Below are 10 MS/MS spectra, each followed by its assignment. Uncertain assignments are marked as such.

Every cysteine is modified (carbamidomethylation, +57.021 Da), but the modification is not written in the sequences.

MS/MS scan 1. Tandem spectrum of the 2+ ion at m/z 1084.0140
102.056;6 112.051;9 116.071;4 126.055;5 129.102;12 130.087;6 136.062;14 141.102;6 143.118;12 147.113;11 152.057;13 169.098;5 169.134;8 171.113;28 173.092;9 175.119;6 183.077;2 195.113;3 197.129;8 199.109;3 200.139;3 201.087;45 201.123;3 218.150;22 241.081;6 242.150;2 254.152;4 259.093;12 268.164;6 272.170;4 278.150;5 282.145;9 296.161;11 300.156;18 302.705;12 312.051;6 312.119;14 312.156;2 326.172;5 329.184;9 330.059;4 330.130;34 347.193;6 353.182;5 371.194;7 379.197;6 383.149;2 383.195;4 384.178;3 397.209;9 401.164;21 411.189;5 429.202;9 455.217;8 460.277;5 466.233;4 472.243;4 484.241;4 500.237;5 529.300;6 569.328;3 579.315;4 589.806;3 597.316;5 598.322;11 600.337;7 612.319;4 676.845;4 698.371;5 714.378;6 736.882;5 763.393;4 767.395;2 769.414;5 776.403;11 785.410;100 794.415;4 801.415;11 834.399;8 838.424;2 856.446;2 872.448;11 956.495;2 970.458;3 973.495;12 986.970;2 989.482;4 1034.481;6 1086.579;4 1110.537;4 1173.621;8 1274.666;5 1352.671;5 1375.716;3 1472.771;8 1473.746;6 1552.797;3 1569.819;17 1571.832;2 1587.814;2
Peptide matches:
* VAEEAPPTTSLTASNAS[+79.9663]LEAK 99%
Modified residues: phosphorylation on S17
Protein: Glucan synthesis regulatory protein (cot-2, P38678)
Species: Neurospora crassa
Neutral mass: 2166.013 Da
Ions assigned: {"immonium E": 102.056, "y1-H2O": 129.102, "y1-NH3": 130.087, "int AP-CO": 141.102, "a2": 143.118, "y1": 147.113, "int AP": 169.098, "b2": 171.113, "int TA": 173.092, "int AE-H2O": 183.077, "int PP": 195.113, "int PT": 199.109, "y2-H2O": 200.139, "int AE": 201.087, "y2-NH3": 201.123, "y2": 218.150, "int EE-H2O": 241.081, "int EE": 259.093, "int PPT-H2O": 278.150, "b3-H2O": 282.145, "int PPT": 296.161, "b3": 300.156, "int AEE-H2O": 312.119, "y3-H2O": 329.184, "int AEE": 330.130, "y3": 347.193, "int PPTT": 397.209, "int AEEA": 401.164, "b4-H2O": 411.189, "b4": 429.202, "y4": 460.277, "a5": 472.243, "int PPTTS": 484.241, "b5": 500.237, "y5-H3PO4": 529.300, "y6-H3PO4": 600.337, "y7-H3PO4": 714.378, "y15-H3PO4++": 736.882, "y16-H3PO4++": 785.410, "y8-H3PO4": 801.415, "y16++": 834.399, "y9-H3PO4": 872.448, "y10-H3PO4": 973.495, "y20++": 1034.481, "y11-H3PO4": 1086.579, "y12-H3PO4": 1173.621, "y13-H3PO4": 1274.666, "y14-H3PO4": 1375.716, "y15-H3PO4": 1472.771, "y16-H3PO4": 1569.819}

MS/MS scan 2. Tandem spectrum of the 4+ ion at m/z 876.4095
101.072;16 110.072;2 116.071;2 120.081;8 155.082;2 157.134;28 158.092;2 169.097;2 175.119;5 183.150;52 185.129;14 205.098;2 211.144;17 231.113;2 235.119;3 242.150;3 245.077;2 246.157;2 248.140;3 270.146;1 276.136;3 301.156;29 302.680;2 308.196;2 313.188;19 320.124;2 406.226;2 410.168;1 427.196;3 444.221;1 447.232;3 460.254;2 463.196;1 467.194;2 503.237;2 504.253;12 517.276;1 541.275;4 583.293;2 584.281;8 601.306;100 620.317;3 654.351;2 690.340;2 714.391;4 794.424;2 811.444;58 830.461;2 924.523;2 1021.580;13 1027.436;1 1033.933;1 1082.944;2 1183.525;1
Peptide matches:
* AIQFGFDES[+79.9663]PAITHSTPHAAGS[+79.9663]VPIPIPGSNAR 30%
* AIQFGFDES[+79.9663]PAITHST[+79.9663]PHAAGSVPIPIPGSNAR 20%
* AIQFGFDESPAITHST[+79.9663]PHAAGS[+79.9663]VPIPIPGSNAR 10%
* AIQFGFDES[+79.9663]PAITHS[+79.9663]TPHAAGSVPIPIPGSNAR 10%
The site of the modification is ambiguous.
Neutral mass: 3501.609 Da
Ions assigned, assuming the first: {"immonium Q": 101.072, "immonium H": 110.072, "immonium F": 120.081, "int PG": 155.082, "a2": 157.134, "y1-NH3": 158.092, "int PA": 169.097, "y1": 175.119, "int PI-CO": 183.150, "b2": 185.129, "int FG": 205.098, "int PI": 211.144, "int PH": 235.119, "int IQ": 242.150, "int DE": 245.077, "y2": 246.157, "int QF-CO": 248.140, "int QF": 276.136, "y6++": 301.156, "int PIP": 308.196, "b3": 313.188, "int GFD": 320.124, "y8++": 406.226, "int THST": 427.196, "y4": 447.232, "b4": 460.254, "int FGFD": 467.194, "y5": 504.253, "b5": 517.276, "y6-H2O": 583.293, "y6-NH3": 584.281, "y6": 601.306, "y7": 714.391, "y8-NH3": 794.424, "y8": 811.444, "y9": 924.523, "y10": 1021.580}

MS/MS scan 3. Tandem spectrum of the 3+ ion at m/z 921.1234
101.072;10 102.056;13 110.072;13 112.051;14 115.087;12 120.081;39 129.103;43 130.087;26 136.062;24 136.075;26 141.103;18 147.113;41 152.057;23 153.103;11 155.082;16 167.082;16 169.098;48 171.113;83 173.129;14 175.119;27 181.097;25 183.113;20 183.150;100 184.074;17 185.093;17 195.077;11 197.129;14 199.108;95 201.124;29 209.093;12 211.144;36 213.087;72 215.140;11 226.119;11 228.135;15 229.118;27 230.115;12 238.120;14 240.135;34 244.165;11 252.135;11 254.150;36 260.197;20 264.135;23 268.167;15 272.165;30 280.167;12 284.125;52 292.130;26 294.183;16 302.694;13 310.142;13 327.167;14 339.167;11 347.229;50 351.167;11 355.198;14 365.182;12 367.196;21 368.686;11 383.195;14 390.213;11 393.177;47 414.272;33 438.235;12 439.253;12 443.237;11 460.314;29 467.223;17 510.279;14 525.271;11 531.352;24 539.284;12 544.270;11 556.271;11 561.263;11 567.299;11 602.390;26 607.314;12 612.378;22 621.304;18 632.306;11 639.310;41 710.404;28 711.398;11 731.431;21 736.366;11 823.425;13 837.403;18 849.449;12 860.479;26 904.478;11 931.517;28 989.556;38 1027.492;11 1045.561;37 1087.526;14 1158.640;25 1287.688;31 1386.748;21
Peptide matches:
* [+42.0106]-ST[+79.9663]PTPAASGTATPIVELNAEEAALSLK 70%
* [+42.0106]-S[+79.9663]TPTPAASGTATPIVELNAEEAALSLK 10%
* [+42.0106]-STPT[+79.9663]PAASGTATPIVELNAEEAALSLK 5%
* [+42.0106]-STPTPAASGTAT[+79.9663]PIVELNAEEAALSLK 5%
The site of the modification is ambiguous.
Protein: Histone H1-binding protein (NCU04238, Q1K7J7)
Species: Neurospora crassa
Neutral mass: 2760.348 Da
Ions assigned, assuming the first: {"a1": 102.056, "y1-H2O": 129.103, "y1-NH3": 130.087, "y1": 147.113, "b2-H3PO4": 213.087, "int AAS": 230.115, "int PAA": 240.135, "y2": 260.197, "b3-H3PO4": 310.142, "int PAAS": 327.167, "y3": 347.229, "int PTPA": 367.196, "int PTPAA": 438.235, "int PIVE": 439.253, "y4": 460.314, "int PTPAAS": 525.271, "y5": 531.352, "y6": 602.390, "y7": 731.431, "y8": 860.479, "y9": 931.517, "y10": 1045.561, "y11": 1158.640, "y12": 1287.688, "y13": 1386.748}

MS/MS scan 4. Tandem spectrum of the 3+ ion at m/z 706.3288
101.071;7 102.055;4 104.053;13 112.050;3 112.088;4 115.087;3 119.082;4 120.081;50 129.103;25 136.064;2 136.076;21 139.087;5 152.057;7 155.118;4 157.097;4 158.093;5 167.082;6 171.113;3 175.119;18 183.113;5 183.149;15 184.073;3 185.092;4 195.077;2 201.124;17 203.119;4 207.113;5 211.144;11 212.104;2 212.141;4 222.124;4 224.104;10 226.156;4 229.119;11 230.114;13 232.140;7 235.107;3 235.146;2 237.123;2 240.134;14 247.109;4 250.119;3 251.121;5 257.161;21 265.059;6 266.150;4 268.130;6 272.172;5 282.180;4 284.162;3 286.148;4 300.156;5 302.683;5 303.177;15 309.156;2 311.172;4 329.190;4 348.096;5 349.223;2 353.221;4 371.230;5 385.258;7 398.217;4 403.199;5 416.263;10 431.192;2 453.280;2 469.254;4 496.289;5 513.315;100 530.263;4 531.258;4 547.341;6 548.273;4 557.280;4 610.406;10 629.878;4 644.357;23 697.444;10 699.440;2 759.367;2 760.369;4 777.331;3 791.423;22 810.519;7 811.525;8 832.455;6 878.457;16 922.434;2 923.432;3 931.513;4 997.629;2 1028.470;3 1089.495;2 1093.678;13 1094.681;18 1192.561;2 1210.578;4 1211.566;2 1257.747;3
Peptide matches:
* EKLESNGGSGS[+79.9663]LSFMPIAGR 40%
* EKLESNGGS[+79.9663]GSLSFMPIAGR 35%
* EKLES[+79.9663]NGGSGSLSFMPIAGR 20%
The site of the modification is ambiguous.
Protein: Spindle poison sensitivity protein Scp3 (NCU05007, Q7RWD0)
Species: Neurospora crassa
Neutral mass: 2115.965 Da
Ions assigned, assuming the first: {"a1": 102.055, "immonium M": 104.053, "immonium R-NH3": 112.088, "immonium F": 120.081, "y1-NH3": 158.093, "y1": 175.119, "int LS-H2O": 183.113, "int PI-CO": 183.149, "int LS": 201.124, "int SF-CO": 207.113, "int PI": 211.144, "y2": 232.140, "int SF": 235.107, "b2-H2O": 240.134, "y5++": 257.161, "int PIA": 282.180, "y3-NH3": 286.148, "y3": 303.177, "b3-H2O": 353.221, "b3": 371.230, "y4": 416.263, "y5-NH3": 496.289, "y5": 513.315, "y6": 644.357, "y16-H3PO4++": 760.369, "y7": 791.423, "y8": 878.457, "b11-H3PO4": 1028.470}

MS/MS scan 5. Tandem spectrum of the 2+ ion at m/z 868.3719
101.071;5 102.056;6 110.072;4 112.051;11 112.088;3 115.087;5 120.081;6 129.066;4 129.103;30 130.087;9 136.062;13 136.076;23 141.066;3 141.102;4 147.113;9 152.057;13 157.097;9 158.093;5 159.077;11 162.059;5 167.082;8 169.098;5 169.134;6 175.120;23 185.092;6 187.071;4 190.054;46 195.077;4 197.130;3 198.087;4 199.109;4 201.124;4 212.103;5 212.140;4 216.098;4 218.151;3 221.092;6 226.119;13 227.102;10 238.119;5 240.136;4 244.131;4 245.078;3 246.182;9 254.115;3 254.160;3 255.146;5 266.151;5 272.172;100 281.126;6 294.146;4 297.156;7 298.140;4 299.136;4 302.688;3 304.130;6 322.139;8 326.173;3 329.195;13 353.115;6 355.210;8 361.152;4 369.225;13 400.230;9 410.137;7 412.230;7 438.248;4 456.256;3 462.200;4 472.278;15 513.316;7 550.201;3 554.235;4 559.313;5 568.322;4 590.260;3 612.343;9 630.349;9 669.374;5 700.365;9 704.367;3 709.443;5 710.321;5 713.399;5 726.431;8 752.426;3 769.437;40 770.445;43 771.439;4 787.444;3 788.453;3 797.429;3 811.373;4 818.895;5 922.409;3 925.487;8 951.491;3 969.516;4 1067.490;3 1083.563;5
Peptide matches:
* [+42.0106]-M[+15.9949]YGTGTGAQTGVTT[+79.9663]PR 98%
Modified residues: acetylation on the N-terminus, oxidation on M1 and phosphorylation on T14
Protein: Fatty acid synthase subunit beta (cel-2, V5IMJ4)
Species: Neurospora crassa
Neutral mass: 1734.729 Da
Ions assigned: {"immonium Q": 101.071, "immonium R-NH3": 112.088, "immonium Y": 136.076, "y1-NH3": 158.093, "a1": 162.059, "y1": 175.120, "b1": 190.054, "int GTG-H2O": 198.087, "int GTG": 216.098, "y2-H2O": 254.160, "y2-NH3": 255.146, "y2": 272.172, "int YGT-H2O": 304.130, "int YGT": 322.139, "b2": 353.115, "y3-H3PO4": 355.210, "b3": 410.137, "y4-H3PO4": 456.256, "b5-H2O": 550.201, "y4": 554.235, "y6-H3PO4": 612.343, "y6": 710.321, "y7-H3PO4": 713.399, "y7": 811.373, "y8-NH3": 922.409, "y10-H3PO4": 969.516, "y10": 1067.490}

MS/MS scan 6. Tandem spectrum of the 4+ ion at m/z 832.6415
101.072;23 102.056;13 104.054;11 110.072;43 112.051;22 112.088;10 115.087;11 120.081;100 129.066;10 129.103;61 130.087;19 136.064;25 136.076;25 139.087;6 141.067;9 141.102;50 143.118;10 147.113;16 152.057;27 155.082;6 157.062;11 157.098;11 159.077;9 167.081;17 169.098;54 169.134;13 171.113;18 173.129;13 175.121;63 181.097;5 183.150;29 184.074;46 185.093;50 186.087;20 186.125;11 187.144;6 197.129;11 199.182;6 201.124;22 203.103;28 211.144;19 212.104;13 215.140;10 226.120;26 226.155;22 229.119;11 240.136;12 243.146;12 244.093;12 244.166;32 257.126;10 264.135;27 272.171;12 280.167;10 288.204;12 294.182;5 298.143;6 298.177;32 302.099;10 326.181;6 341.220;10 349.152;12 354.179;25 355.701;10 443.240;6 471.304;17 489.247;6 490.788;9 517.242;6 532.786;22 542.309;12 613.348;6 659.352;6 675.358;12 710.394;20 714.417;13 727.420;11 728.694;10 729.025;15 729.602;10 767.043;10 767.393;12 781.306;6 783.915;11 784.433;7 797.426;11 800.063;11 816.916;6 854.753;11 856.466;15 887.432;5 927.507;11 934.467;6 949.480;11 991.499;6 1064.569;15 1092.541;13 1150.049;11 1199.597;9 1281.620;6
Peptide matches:
* TTIPAGQYVDAES[+79.9663]QHQVGSVDHAEQQPAKR 45%
* TTIPAGQYVDAESQHQVGS[+79.9663]VDHAEQQPAKR 40%
The site of the modification is ambiguous.
Protein: H+/nucleoside cotransporter (NCU08148, Q7S4A0)
Species: Neurospora crassa
Neutral mass: 3326.537 Da
Ions assigned, assuming the first: {"immonium Q": 101.072, "immonium E": 102.056, "immonium H": 110.072, "immonium R-NH3": 112.088, "immonium Y": 136.076, "y1": 175.121, "b2-H2O": 185.093, "b2": 203.103, "int PAG": 226.120, "y6+++": 243.146, "int AGQ": 257.126, "b3-H2O": 298.177, "int GQY": 349.152, "int QQP": 354.179, "y6-NH3++": 355.701, "y4": 471.304, "int PAGQY": 517.242, "y9++": 532.786, "y6-NH3": 710.394, "y6": 727.420, "y15-NH3++": 816.916, "y7": 856.466, "y8": 927.507, "y17-NH3++": 949.480, "y9": 1064.569, "y20-H3PO4++": 1092.541, "y21-H3PO4++": 1150.049, "y22-H3PO4++": 1199.597}

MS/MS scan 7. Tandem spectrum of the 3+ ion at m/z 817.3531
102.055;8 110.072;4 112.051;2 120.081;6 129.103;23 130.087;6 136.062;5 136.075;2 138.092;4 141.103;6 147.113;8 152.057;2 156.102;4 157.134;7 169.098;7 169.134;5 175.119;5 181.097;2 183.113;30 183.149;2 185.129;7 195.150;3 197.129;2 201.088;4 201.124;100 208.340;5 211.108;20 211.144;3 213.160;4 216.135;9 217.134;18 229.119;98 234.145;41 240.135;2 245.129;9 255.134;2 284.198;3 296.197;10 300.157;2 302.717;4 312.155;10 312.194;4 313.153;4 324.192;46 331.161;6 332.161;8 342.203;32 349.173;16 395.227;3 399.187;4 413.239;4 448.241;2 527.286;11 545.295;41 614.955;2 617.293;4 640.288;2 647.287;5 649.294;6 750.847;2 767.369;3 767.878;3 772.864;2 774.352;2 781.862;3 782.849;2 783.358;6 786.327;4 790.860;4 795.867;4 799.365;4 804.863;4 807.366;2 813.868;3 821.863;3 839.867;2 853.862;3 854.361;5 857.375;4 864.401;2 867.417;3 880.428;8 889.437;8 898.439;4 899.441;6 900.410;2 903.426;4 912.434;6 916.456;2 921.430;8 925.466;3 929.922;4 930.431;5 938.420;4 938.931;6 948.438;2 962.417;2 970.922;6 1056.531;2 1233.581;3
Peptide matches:
* EVLAPFS[+79.9663]M[+15.9949]SHTNGRTT[+79.9663]PVDSK 25%
* EVLAPFSM[+15.9949]S[+79.9663]HTNGRTT[+79.9663]PVDSK 20%
* EVLAPFSM[+15.9949]SHT[+79.9663]NGRTT[+79.9663]PVDSK 10%
* EVLAPFS[+79.9663]M[+15.9949]SHTNGRT[+79.9663]TPVDSK 10%
The site of the modification is ambiguous.
Neutral mass: 2449.037 Da
Ions assigned, assuming the first: {"a1": 102.055, "immonium H": 110.072, "immonium F": 120.081, "y1-H2O": 129.103, "y1-NH3": 130.087, "int AP-CO": 141.103, "y1": 147.113, "int LA-CO": 157.134, "int AP": 169.098, "int PV-CO": 169.134, "int LA": 185.129, "int PV": 197.129, "a2": 201.124, "b2-H2O": 211.108, "int VL": 213.160, "y2-H2O": 216.135, "int PF-CO": 217.134, "b2": 229.119, "y2": 234.145, "int PF": 245.129, "int VLA": 284.198, "int PVD": 312.155, "b3-H2O": 324.192, "y3-H2O": 331.161, "b3": 342.203, "y3": 349.173, "b4-H2O": 395.227, "int PVDS": 399.187, "b4": 413.239, "y4": 448.241, "y5-H2O": 527.286, "y5": 545.295, "b15-NH3++": 854.361}

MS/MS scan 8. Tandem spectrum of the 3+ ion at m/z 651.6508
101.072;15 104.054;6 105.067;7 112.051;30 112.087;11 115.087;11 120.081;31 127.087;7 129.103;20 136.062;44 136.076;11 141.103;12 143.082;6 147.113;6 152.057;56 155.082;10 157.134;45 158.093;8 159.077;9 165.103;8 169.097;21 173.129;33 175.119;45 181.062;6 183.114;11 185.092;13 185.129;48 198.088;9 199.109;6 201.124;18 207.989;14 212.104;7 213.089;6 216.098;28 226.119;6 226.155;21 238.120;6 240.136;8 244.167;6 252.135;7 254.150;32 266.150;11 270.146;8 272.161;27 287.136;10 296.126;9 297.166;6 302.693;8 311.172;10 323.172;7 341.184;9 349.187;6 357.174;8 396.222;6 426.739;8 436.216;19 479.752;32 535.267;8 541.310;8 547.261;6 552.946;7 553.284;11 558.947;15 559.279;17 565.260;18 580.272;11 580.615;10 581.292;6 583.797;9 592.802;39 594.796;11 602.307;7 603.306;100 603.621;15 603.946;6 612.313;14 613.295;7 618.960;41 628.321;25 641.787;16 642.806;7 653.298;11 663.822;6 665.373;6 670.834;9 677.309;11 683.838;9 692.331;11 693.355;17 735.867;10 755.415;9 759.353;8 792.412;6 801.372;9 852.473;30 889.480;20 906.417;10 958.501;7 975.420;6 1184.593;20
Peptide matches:
* LASLSQAPES[+79.9663]PVKESSSR 99%
Modified residues: phosphorylation on S10
Protein: Erythromycin esterase (NCU00222, U9W362)
Species: Neurospora crassa
Neutral mass: 1951.931 Da
Ions assigned: {"immonium Q": 101.072, "immonium R-NH3": 112.087, "a2": 157.134, "y1-NH3": 158.093, "y1": 175.119, "b2": 185.129, "a3": 244.167, "b3-H2O": 254.150, "b3": 272.161, "int SQA": 287.136, "y3": 349.187, "y4": 436.216, "y9-H3PO4++": 479.752, "y5": 565.260, "y11-H3PO4++": 592.802, "y12-H3PO4++": 628.321, "y11++": 641.787, "y12++": 677.309, "y6": 693.355, "y14-H3PO4++": 735.867, "y7": 792.412, "y8": 889.480, "y9-H3PO4": 958.501, "y11-H3PO4": 1184.593}

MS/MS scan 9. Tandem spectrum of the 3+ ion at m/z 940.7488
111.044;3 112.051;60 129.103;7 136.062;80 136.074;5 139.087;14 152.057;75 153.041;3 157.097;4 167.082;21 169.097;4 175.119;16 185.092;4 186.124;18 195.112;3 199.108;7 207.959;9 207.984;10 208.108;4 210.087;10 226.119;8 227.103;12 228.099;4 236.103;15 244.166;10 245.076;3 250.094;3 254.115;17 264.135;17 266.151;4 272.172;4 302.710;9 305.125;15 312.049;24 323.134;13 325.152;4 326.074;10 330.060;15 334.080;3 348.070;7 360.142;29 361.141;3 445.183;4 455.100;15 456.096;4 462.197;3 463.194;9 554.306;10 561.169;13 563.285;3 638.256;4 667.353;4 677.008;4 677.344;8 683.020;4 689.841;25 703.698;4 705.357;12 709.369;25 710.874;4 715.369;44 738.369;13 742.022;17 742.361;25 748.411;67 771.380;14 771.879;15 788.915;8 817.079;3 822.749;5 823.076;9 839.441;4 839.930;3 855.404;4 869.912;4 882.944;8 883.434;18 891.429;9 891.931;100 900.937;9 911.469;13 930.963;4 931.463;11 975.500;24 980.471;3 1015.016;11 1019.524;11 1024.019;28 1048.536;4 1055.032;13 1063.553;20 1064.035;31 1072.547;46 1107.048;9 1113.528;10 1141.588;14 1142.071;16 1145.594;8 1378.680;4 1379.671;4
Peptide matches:
* ASS[+79.9663]PSS[+79.9663]PPAGGSTGVSSARPSSPPPPGGAR 70%
* AS[+79.9663]SPSS[+79.9663]PPAGGSTGVSSARPSSPPPPGGAR 20%
* ASS[+79.9663]PS[+79.9663]SPPAGGSTGVSSARPSSPPPPGGAR 5%
The site of the modification is ambiguous.
Protein: Uncharacterized protein (NCU08379, Q7SGN7)
Species: Neurospora crassa
Neutral mass: 2819.225 Da
Ions assigned, assuming the first: {"y1": 175.119, "int PAG": 226.119, "b3-H3PO4": 228.099, "int PPA": 266.151, "b4-H3PO4": 325.152, "b3": 326.074, "y6": 554.306, "int PSSPPP": 563.285, "y14++": 667.353, "y15++": 710.874, "y8": 748.411, "y17++": 788.915, "y18++": 839.441, "y19++": 882.944, "y20++": 911.469, "y21-H2O++": 930.963, "y21-NH3++": 931.463, "y22++": 975.500, "y23-H2O++": 1015.016, "y11": 1019.524, "y23++": 1024.019, "y24-H2O++": 1063.553, "y24-NH3++": 1064.035, "y24++": 1072.547, "y25-H3PO4++": 1107.048}

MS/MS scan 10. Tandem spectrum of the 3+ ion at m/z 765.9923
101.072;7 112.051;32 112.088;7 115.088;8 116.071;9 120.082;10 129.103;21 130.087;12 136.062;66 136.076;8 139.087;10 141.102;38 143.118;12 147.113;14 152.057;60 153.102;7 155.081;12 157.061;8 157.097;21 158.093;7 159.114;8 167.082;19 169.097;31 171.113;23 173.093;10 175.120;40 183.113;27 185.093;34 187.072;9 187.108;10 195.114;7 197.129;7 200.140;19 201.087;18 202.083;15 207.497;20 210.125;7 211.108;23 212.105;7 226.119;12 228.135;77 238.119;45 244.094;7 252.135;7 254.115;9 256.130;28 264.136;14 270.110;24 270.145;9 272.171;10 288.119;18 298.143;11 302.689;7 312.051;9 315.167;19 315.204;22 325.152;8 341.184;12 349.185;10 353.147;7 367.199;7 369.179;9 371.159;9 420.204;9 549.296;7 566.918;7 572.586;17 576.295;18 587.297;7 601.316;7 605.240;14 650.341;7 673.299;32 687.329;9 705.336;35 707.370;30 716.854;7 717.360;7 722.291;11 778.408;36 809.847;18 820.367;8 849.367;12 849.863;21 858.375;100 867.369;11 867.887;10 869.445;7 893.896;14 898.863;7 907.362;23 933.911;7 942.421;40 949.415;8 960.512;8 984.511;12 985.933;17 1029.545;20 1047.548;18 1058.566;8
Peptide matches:
* LNSPAPGTDGRNS[+79.9663]EDEGVNMR 99%
Modified residues: phosphorylation on S13
Protein: Conserved oligomeric Golgi complex subunit 4 (NCU11246, A7UW80)
Species: Neurospora crassa
Neutral mass: 2294.955 Da
Ions assigned: {"immonium R-NH3": 112.088, "y1-NH3": 158.093, "y1": 175.120, "a2": 200.140, "b2-H2O": 210.125, "b2-NH3": 211.108, "int APG": 226.119, "b2": 228.135, "int SPA-H2O": 238.119, "int SPA": 256.130, "b3-NH3": 298.143, "b3": 315.167, "int PGTD": 371.159, "y3": 420.204, "y5": 576.295, "y12-H3PO4++": 673.299, "y6-H2O": 687.329, "y6": 705.336, "y12++": 722.291, "y15-H3PO4++": 809.847, "y7": 820.367, "y16-H3PO4++": 858.375, "y17-H3PO4++": 893.896, "y16-NH3++": 898.863, "y16++": 907.362, "y18-H3PO4++": 942.421, "y8": 949.415, "y19-H3PO4++": 985.933}

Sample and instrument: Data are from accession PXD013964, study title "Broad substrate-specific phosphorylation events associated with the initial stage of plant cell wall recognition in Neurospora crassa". Source organism: Neurospora crassa. The study asks how Neurospora crassa changes protein phosphorylation in the first minutes after sensing plant cell wall-related sugars. Sucrose-grown wild-type mycelium was starved briefly, then shifted for 2 min to D-galacturonic acid plus L-rhamnose, D-glucose, D-xylose, cellobiose or glucomannodextrins, or kept for 1 h without carbon, with 4 biological replicates. Global proteome and IMAC-enriched phosphoproteome were measured label-free. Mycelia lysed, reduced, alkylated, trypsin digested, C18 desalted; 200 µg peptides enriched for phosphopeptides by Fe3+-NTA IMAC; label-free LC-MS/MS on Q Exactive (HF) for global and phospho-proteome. The proteins had been digested by trypsin.